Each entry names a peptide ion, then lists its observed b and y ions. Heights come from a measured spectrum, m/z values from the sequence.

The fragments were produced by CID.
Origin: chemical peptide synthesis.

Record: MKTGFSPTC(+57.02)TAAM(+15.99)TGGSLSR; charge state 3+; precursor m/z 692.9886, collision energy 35
m/z: 1501.648; Int: 2 = b14
m/z: 1425.646; Int: 14 = y14
m/z: 1400.601; Int: 4 = b13
m/z: 1328.593; Int: 7 = y13
m/z: 1253.565; Int: 149 = b12
m/z: 1227.546; Int: 26 = y12
m/z: 1182.528; Int: 177 = b11
m/z: 1111.491; Int: 69 = b10
m/z: 1067.515; Int: 103 = y11
m/z: 1010.443; Int: 88 = b9
m/z: 973.459; Int: 96 = y19++
m/z: 966.467; Int: 163 = y10
m/z: 909.411; Int: 331 = y18++
m/z: 908.407; Int: 96 = b18++
m/z: 895.430; Int: 631 = y9
m/z: 851.865; Int: 58 = b17++
m/z: 850.413; Int: 145 = b8
m/z: 830.377; Int: 72 = y16++
m/z: 808.349; Int: 91 = b16++
m/z: 779.839; Int: 114 = b15++
m/z: 756.843; Int: 259 = y15++
m/z: 751.328; Int: 188 = b14++
m/z: 749.365; Int: 118 = b7
m/z: 713.327; Int: 462 = y14++
m/z: 677.358; Int: 1000 = y7
m/z: 664.800; Int: 260 = y13++
m/z: 652.312; Int: 416 = b6
m/z: 627.286; Int: 252 = b12++
m/z: 614.276; Int: 150 = y12++
m/z: 591.768; Int: 121 = b11++
m/z: 576.310; Int: 894 = y6
m/z: 565.280; Int: 271 = b5
m/z: 556.249; Int: 132 = b10++
m/z: 534.261; Int: 107 = y11++
m/z: 519.289; Int: 393 = y5
m/z: 505.725; Int: 49 = b9++
m/z: 462.267; Int: 150 = y4
m/z: 448.219; Int: 121 = y9++
m/z: 425.710; Int: 34 = b8++
m/z: 418.212; Int: 53 = b4
m/z: 375.235; Int: 98 = y3
m/z: 375.186; Int: 98 = b7++
m/z: 361.190; Int: 37 = b3
m/z: 339.182; Int: 55 = y7++
m/z: 283.144; Int: 8 = b5++
m/z: 262.151; Int: 82 = y2
m/z: 260.148; Int: 88 = y5++
m/z: 260.143; Int: 88 = b2

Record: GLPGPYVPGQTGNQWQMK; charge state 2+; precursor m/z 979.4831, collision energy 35
m/z: 1811.853; Int: 2 = b17
m/z: 1787.853; Int: 1 = y16
m/z: 1690.801; Int: 5 = y15
m/z: 1680.813; Int: 3 = b16
m/z: 1633.779; Int: 5 = y14
m/z: 1552.754; Int: 2 = b15
m/z: 1536.726; Int: 2 = y13
m/z: 1373.663; Int: 19 = y12
m/z: 1366.675; Int: 6 = b14
m/z: 1274.595; Int: 327 = y11
m/z: 1238.616; Int: 2 = b13
m/z: 1177.542; Int: 7 = y10
m/z: 1124.573; Int: 1 = b12
m/z: 1120.520; Int: 2 = y9
m/z: 1067.552; Int: 4 = b11
m/z: 992.462; Int: 13 = y8
m/z: 966.504; Int: 7 = b10
m/z: 950.972; Int: 4 = y17++
m/z: 894.430; Int: 1000 = y16++
m/z: 891.414; Int: 10 = y7
m/z: 845.904; Int: 1 = y15++
m/z: 838.446; Int: 3 = b9
m/z: 834.393; Int: 5 = y6
m/z: 817.393; Int: 35 = y14++
m/z: 781.424; Int: 4 = b8
m/z: 720.350; Int: 3 = y5
m/z: 687.335; Int: 2 = y12++
m/z: 684.372; Int: 99 = b7
m/z: 637.801; Int: 8 = y11++
m/z: 592.291; Int: 7 = y4
m/z: 589.275; Int: 1 = y10++
m/z: 585.303; Int: 9 = b6
m/z: 422.240; Int: 1 = b5
m/z: 406.212; Int: 2 = y3
m/z: 325.187; Int: 1 = b4
m/z: 278.153; Int: 1 = y2

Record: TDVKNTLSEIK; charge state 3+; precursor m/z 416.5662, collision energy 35
m/z: 988.495; Int: 3 = b9
m/z: 932.541; Int: 1 = y8
m/z: 859.452; Int: 2 = b8
m/z: 804.446; Int: 13 = y7
m/z: 772.420; Int: 28 = b7
m/z: 690.403; Int: 7 = y6
m/z: 659.336; Int: 214 = b6
m/z: 589.356; Int: 63 = y5
m/z: 573.822; Int: 91 = y10++
m/z: 558.288; Int: 16 = b5
m/z: 551.293; Int: 6 = b10++
m/z: 516.308; Int: 523 = y9++
m/z: 494.751; Int: 46 = b9++
m/z: 476.271; Int: 1000 = y4
m/z: 466.774; Int: 78 = y8++
m/z: 444.245; Int: 9 = b4
m/z: 430.230; Int: 19 = b8++
m/z: 389.239; Int: 31 = y3
m/z: 386.714; Int: 274 = b7++
m/z: 345.705; Int: 13 = y6++
m/z: 330.172; Int: 64 = b6++
m/z: 316.150; Int: 59 = b3
m/z: 295.181; Int: 18 = y5++
m/z: 279.648; Int: 2 = b5++
m/z: 260.197; Int: 160 = y2
m/z: 238.639; Int: 27 = y4++
m/z: 222.626; Int: 1 = b4++
m/z: 217.082; Int: 217 = b2
m/z: 195.123; Int: 1 = y3++
m/z: 147.113; Int: 10 = y1

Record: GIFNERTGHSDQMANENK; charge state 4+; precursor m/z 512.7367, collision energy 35
m/z: 1214.555; Int: 1 = b11
m/z: 1173.495; Int: 1 = y10
m/z: 1036.436; Int: 1 = y9
m/z: 951.413; Int: 1 = b17++
m/z: 949.404; Int: 1 = y8
m/z: 939.413; Int: 1 = y16++
m/z: 894.392; Int: 1 = b16++
m/z: 875.437; Int: 1 = b8
m/z: 865.879; Int: 1 = y15++
m/z: 834.377; Int: 1 = y7
m/z: 829.871; Int: 1 = b15++
m/z: 818.416; Int: 1 = b7
m/z: 772.849; Int: 10 = b14++
m/z: 744.336; Int: 1 = y13++
m/z: 737.331; Int: 95 = b13++
m/z: 717.368; Int: 3 = b6
m/z: 706.319; Int: 5 = y6
m/z: 671.810; Int: 128 = b12++
m/z: 666.286; Int: 4 = y12++
m/z: 664.306; Int: 3 = y17+++
m/z: 634.611; Int: 4 = b17+++
m/z: 626.611; Int: 1000 = y16+++
m/z: 615.762; Int: 5 = y11++
m/z: 607.781; Int: 3 = b11++
m/z: 596.597; Int: 4 = b16+++
m/z: 587.251; Int: 4 = y10++
m/z: 577.589; Int: 35 = y15+++
m/z: 575.278; Int: 44 = y5
m/z: 561.267; Int: 1 = b5
m/z: 553.583; Int: 5 = b15+++
m/z: 539.574; Int: 3 = y14+++
m/z: 518.722; Int: 1 = y9++
m/z: 515.569; Int: 1 = b14+++
m/z: 506.752; Int: 6 = b9++
m/z: 504.241; Int: 107 = y4
m/z: 496.560; Int: 6 = y13+++
m/z: 491.889; Int: 10 = b13+++
m/z: 475.206; Int: 2 = y8++
m/z: 448.209; Int: 18 = b12+++
m/z: 444.526; Int: 1 = y12+++
m/z: 432.224; Int: 1 = b4
m/z: 417.692; Int: 1 = y7++
m/z: 405.523; Int: 2 = b11+++
m/z: 391.837; Int: 2 = y10+++
m/z: 390.198; Int: 5 = y3
m/z: 367.181; Int: 1 = b10+++
m/z: 359.188; Int: 2 = b6++
m/z: 353.663; Int: 6 = y6++
m/z: 338.170; Int: 1 = b9+++
m/z: 318.181; Int: 2 = b3
m/z: 288.143; Int: 6 = y5++
m/z: 261.156; Int: 4 = y2
m/z: 252.624; Int: 4 = y4++
m/z: 195.603; Int: 1 = y3++
m/z: 171.113; Int: 22 = b2
m/z: 147.113; Int: 1 = y1

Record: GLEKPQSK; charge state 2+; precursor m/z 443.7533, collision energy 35
m/z: 829.478; Int: 3 = y7
m/z: 740.394; Int: 465 = b7
m/z: 716.394; Int: 784 = y6
m/z: 653.362; Int: 196 = b6
m/z: 587.351; Int: 658 = y5
m/z: 525.303; Int: 73 = b5
m/z: 459.256; Int: 1000 = y4
m/z: 428.250; Int: 361 = b4
m/z: 370.701; Int: 93 = b7++
m/z: 362.203; Int: 107 = y3
m/z: 358.701; Int: 427 = y6++
m/z: 327.184; Int: 58 = b6++
m/z: 300.155; Int: 100 = b3
m/z: 294.179; Int: 46 = y5++
m/z: 263.155; Int: 15 = b5++
m/z: 234.145; Int: 154 = y2
m/z: 230.132; Int: 18 = y4++
m/z: 171.113; Int: 423 = b2
m/z: 147.113; Int: 157 = y1

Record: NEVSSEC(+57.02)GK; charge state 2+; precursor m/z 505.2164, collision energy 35
m/z: 895.383; Int: 15 = y8
m/z: 863.320; Int: 28 = b8
m/z: 806.299; Int: 14 = b7
m/z: 766.340; Int: 688 = y7
m/z: 667.272; Int: 749 = y6
m/z: 580.240; Int: 197 = y5
m/z: 517.225; Int: 55 = b5
m/z: 493.208; Int: 1000 = y4
m/z: 448.195; Int: 296 = y8++
m/z: 430.193; Int: 121 = b4
m/z: 364.165; Int: 133 = y3
m/z: 343.161; Int: 431 = b3
m/z: 334.139; Int: 16 = y6++
m/z: 290.623; Int: 5 = y5++
m/z: 247.107; Int: 19 = y4++
m/z: 244.093; Int: 333 = b2
m/z: 204.134; Int: 41 = y2
m/z: 147.113; Int: 9 = y1

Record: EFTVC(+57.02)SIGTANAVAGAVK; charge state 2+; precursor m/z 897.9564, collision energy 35
m/z: 1665.863; Int: 1 = y17
m/z: 1648.800; Int: 37 = b17
m/z: 1549.732; Int: 38 = b16
m/z: 1518.794; Int: 12 = y16
m/z: 1478.694; Int: 10 = b15
m/z: 1421.673; Int: 39 = b14
m/z: 1417.747; Int: 38 = y15
m/z: 1350.636; Int: 53 = b13
m/z: 1318.678; Int: 327 = y14
m/z: 1251.567; Int: 33 = b12
m/z: 1180.530; Int: 19 = b11
m/z: 1158.648; Int: 232 = y13
m/z: 1071.616; Int: 155 = y12
m/z: 1066.487; Int: 34 = b10
m/z: 995.450; Int: 33 = b9
m/z: 958.532; Int: 1000 = y11
m/z: 901.510; Int: 26 = y10
m/z: 894.403; Int: 1 = b8
m/z: 837.381; Int: 101 = b7
m/z: 833.435; Int: 26 = y17++
m/z: 800.462; Int: 183 = y9
m/z: 759.901; Int: 34 = y16++
m/z: 729.425; Int: 211 = y8
m/z: 724.297; Int: 24 = b6
m/z: 709.377; Int: 30 = y15++
m/z: 659.843; Int: 51 = y14++
m/z: 637.265; Int: 32 = b5
m/z: 615.382; Int: 61 = y7
m/z: 544.345; Int: 64 = y6
m/z: 536.311; Int: 1 = y12++
m/z: 477.234; Int: 21 = b4
m/z: 451.259; Int: 2 = y10++
m/z: 445.277; Int: 124 = y5
m/z: 400.735; Int: 3 = y9++
m/z: 378.166; Int: 11 = b3
m/z: 374.240; Int: 68 = y4
m/z: 317.218; Int: 11 = y3
m/z: 277.118; Int: 8 = b2

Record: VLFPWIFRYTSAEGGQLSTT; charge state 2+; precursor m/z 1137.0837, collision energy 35
m/z: 1966.022; Int: 36 = b17
m/z: 1913.939; Int: 35 = y17
m/z: 1852.938; Int: 139 = b16
m/z: 1724.880; Int: 104 = b15
m/z: 1667.858; Int: 109 = b14
m/z: 1630.807; Int: 74 = y15
m/z: 1610.837; Int: 607 = b13
m/z: 1517.723; Int: 186 = y14
m/z: 1481.794; Int: 741 = b12
m/z: 1410.757; Int: 304 = b11
m/z: 1370.655; Int: 182 = y13
m/z: 1323.725; Int: 576 = b10
m/z: 1222.677; Int: 225 = b9
m/z: 1214.554; Int: 92 = y12
m/z: 1087.549; Int: 91 = y19++
m/z: 1077.555; Int: 340 = b19++
m/z: 1059.614; Int: 459 = b8
m/z: 1051.490; Int: 196 = y11
m/z: 1031.007; Int: 791 = y18++
m/z: 1027.031; Int: 312 = b18++
m/z: 957.473; Int: 1000 = y17++
m/z: 950.443; Int: 422 = y10
m/z: 926.973; Int: 242 = b16++
m/z: 908.947; Int: 80 = y16++
m/z: 903.513; Int: 163 = b7
m/z: 863.411; Int: 256 = y9
m/z: 834.433; Int: 63 = b14++
m/z: 815.907; Int: 54 = y15++
m/z: 792.373; Int: 328 = y8
m/z: 759.365; Int: 43 = y14++
m/z: 756.444; Int: 186 = b6
m/z: 741.401; Int: 45 = b12++
m/z: 663.331; Int: 185 = y7
m/z: 662.366; Int: 14 = b10++
m/z: 643.360; Int: 108 = b5
m/z: 606.309; Int: 49 = y6
m/z: 549.288; Int: 39 = y5
m/z: 457.281; Int: 31 = b4
m/z: 421.229; Int: 31 = y4
m/z: 360.228; Int: 18 = b3

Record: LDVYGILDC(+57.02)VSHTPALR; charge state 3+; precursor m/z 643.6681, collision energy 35
m/z: 1235.598; Int: 12 = b11
m/z: 1148.566; Int: 2 = b10
m/z: 1049.497; Int: 2 = b9
m/z: 1040.531; Int: 2 = y9
m/z: 908.457; Int: 152 = y16++
m/z: 889.467; Int: 7 = b8
m/z: 880.500; Int: 2 = y8
m/z: 877.943; Int: 3 = b16++
m/z: 850.943; Int: 630 = y15++
m/z: 821.401; Int: 3 = b15++
m/z: 801.409; Int: 968 = y14++
m/z: 781.432; Int: 6 = y7
m/z: 774.440; Int: 54 = b7
m/z: 737.356; Int: 15 = b13++
m/z: 719.877; Int: 1000 = y13++
m/z: 694.399; Int: 6 = y6
m/z: 691.366; Int: 163 = y12++
m/z: 686.832; Int: 3 = b12++
m/z: 661.356; Int: 57 = b6
m/z: 634.824; Int: 439 = y11++
m/z: 578.282; Int: 218 = y10++
m/z: 557.341; Int: 17 = y5
m/z: 548.271; Int: 39 = b5
m/z: 520.769; Int: 41 = y9++
m/z: 491.250; Int: 69 = b4
m/z: 456.293; Int: 30 = y4
m/z: 391.219; Int: 12 = y7++
m/z: 359.240; Int: 3 = y3
m/z: 347.703; Int: 29 = y6++
m/z: 328.187; Int: 101 = b3
m/z: 288.203; Int: 1 = y2
m/z: 229.118; Int: 62 = b2

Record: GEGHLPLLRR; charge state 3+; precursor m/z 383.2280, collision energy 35
m/z: 817.457; Int: 1 = b8
m/z: 767.525; Int: 2 = y6
m/z: 704.373; Int: 3 = b7
m/z: 654.441; Int: 18 = y5
m/z: 591.289; Int: 3 = b6
m/z: 557.388; Int: 10 = y4
m/z: 545.828; Int: 6 = y9++
m/z: 494.236; Int: 31 = b5
m/z: 487.283; Int: 40 = b9++
m/z: 481.306; Int: 1000 = y8++
m/z: 452.796; Int: 137 = y7++
m/z: 444.304; Int: 27 = y3
m/z: 409.232; Int: 9 = b8++
m/z: 384.266; Int: 1 = y6++
m/z: 331.220; Int: 15 = y2
m/z: 327.724; Int: 165 = y5++
m/z: 296.148; Int: 5 = b6++
m/z: 279.198; Int: 12 = y4++
m/z: 247.622; Int: 2 = b5++
m/z: 244.093; Int: 13 = b3
m/z: 222.656; Int: 4 = y3++
m/z: 191.079; Int: 3 = b4++
m/z: 187.071; Int: 87 = b2
m/z: 175.119; Int: 42 = y1
m/z: 166.114; Int: 3 = y2++

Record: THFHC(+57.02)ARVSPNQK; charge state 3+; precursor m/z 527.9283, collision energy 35
m/z: 1307.606; Int: 1 = b11
m/z: 1096.510; Int: 3 = b9
m/z: 1059.536; Int: 7 = y9
m/z: 1009.478; Int: 2 = b8
m/z: 910.410; Int: 1 = b7
m/z: 899.506; Int: 4 = y8
m/z: 828.469; Int: 2 = y7
m/z: 754.309; Int: 3 = b6
m/z: 740.865; Int: 6 = y12++
m/z: 718.336; Int: 121 = b12++
m/z: 683.272; Int: 10 = b5
m/z: 672.367; Int: 1000 = y6
m/z: 672.336; Int: 1000 = y11++
m/z: 654.307; Int: 75 = b11++
m/z: 598.801; Int: 271 = y10++
m/z: 597.285; Int: 4 = b10++
m/z: 573.299; Int: 8 = y5
m/z: 548.759; Int: 18 = b9++
m/z: 523.241; Int: 2 = b4
m/z: 486.267; Int: 22 = y4
m/z: 455.709; Int: 16 = b7++
m/z: 450.257; Int: 27 = y8++
m/z: 414.738; Int: 6 = y7++
m/z: 389.214; Int: 2 = y3
m/z: 386.182; Int: 67 = b3
m/z: 377.658; Int: 3 = b6++
m/z: 342.140; Int: 3 = b5++
m/z: 336.687; Int: 1 = y6++
m/z: 287.153; Int: 1 = y5++
m/z: 275.171; Int: 3 = y2
m/z: 262.124; Int: 1 = b4++
m/z: 243.637; Int: 1 = y4++
m/z: 239.114; Int: 136 = b2
m/z: 195.111; Int: 52 = y3++
m/z: 193.595; Int: 5 = b3++
m/z: 147.113; Int: 1 = y1

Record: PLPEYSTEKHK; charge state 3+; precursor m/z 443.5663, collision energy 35
m/z: 1045.520; Int: 2 = b9
m/z: 1021.495; Int: 1 = y8
m/z: 917.425; Int: 5 = b8
m/z: 892.452; Int: 9 = y7
m/z: 788.383; Int: 1 = b7
m/z: 729.389; Int: 4 = y6
m/z: 687.335; Int: 3 = b6
m/z: 642.357; Int: 5 = y5
m/z: 616.320; Int: 32 = y10++
m/z: 591.793; Int: 15 = b10++
m/z: 559.777; Int: 1000 = y9++
m/z: 541.309; Int: 1 = y4
m/z: 523.264; Int: 3 = b9++
m/z: 511.251; Int: 4 = y8++
m/z: 446.730; Int: 1 = y7++
m/z: 412.267; Int: 5 = y3
m/z: 365.198; Int: 3 = y6++
m/z: 321.682; Int: 2 = y5++
m/z: 308.197; Int: 1 = b3
m/z: 284.172; Int: 14 = y2
m/z: 271.158; Int: 1 = y4++
m/z: 211.144; Int: 144 = b2
m/z: 206.637; Int: 2 = y3++
m/z: 147.113; Int: 4 = y1
m/z: 142.589; Int: 1 = y2++

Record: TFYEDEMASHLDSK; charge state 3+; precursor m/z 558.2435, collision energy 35
m/z: 1439.578; Int: 1 = b12
m/z: 1261.536; Int: 1 = y11
m/z: 1211.467; Int: 2 = b10
m/z: 1132.494; Int: 27 = y10
m/z: 1074.408; Int: 7 = b9
m/z: 1017.467; Int: 22 = y9
m/z: 987.376; Int: 30 = b8
m/z: 916.339; Int: 32 = b7
m/z: 888.424; Int: 58 = y8
m/z: 786.338; Int: 412 = y13++
m/z: 785.299; Int: 68 = b6
m/z: 763.809; Int: 23 = b13++
m/z: 757.384; Int: 72 = y7
m/z: 720.293; Int: 967 = b12++
m/z: 686.347; Int: 91 = y6
m/z: 662.779; Int: 30 = b11++
m/z: 656.256; Int: 54 = b5
m/z: 631.272; Int: 1000 = y11++
m/z: 606.237; Int: 58 = b10++
m/z: 599.315; Int: 48 = y5
m/z: 541.229; Int: 291 = b4
m/z: 509.237; Int: 147 = y9++
m/z: 462.256; Int: 45 = y4
m/z: 444.716; Int: 92 = y8++
m/z: 412.187; Int: 130 = b3
m/z: 379.196; Int: 45 = y7++
m/z: 349.172; Int: 35 = y3
m/z: 300.161; Int: 32 = y5++
m/z: 249.123; Int: 901 = b2
m/z: 234.145; Int: 401 = y2
m/z: 175.090; Int: 15 = y3++

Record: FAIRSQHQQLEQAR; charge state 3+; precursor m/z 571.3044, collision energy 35
m/z: 1096.565; Int: 7 = b9
m/z: 1009.517; Int: 24 = y8
m/z: 968.506; Int: 73 = b8
m/z: 872.458; Int: 326 = y7
m/z: 840.448; Int: 791 = b7
m/z: 782.919; Int: 239 = y13++
m/z: 769.397; Int: 119 = b13++
m/z: 747.400; Int: 410 = y12++
m/z: 744.400; Int: 755 = y6
m/z: 733.879; Int: 228 = b12++
m/z: 703.389; Int: 349 = b6
m/z: 690.858; Int: 64 = y11++
m/z: 669.849; Int: 283 = b11++
m/z: 616.341; Int: 726 = y5
m/z: 612.808; Int: 30 = y10++
m/z: 605.328; Int: 263 = b10++
m/z: 575.330; Int: 23 = b5
m/z: 548.786; Int: 951 = b9++
m/z: 505.262; Int: 274 = y8++
m/z: 503.257; Int: 513 = y4
m/z: 488.298; Int: 129 = b4
m/z: 484.757; Int: 1000 = b8++
m/z: 436.733; Int: 54 = y7++
m/z: 420.727; Int: 323 = b7++
m/z: 374.215; Int: 278 = y3
m/z: 352.198; Int: 8 = b6++
m/z: 332.197; Int: 22 = b3
m/z: 308.674; Int: 25 = y5++
m/z: 288.169; Int: 18 = b5++
m/z: 252.132; Int: 1 = y4++
m/z: 246.156; Int: 60 = y2
m/z: 219.113; Int: 52 = b2
m/z: 175.119; Int: 56 = y1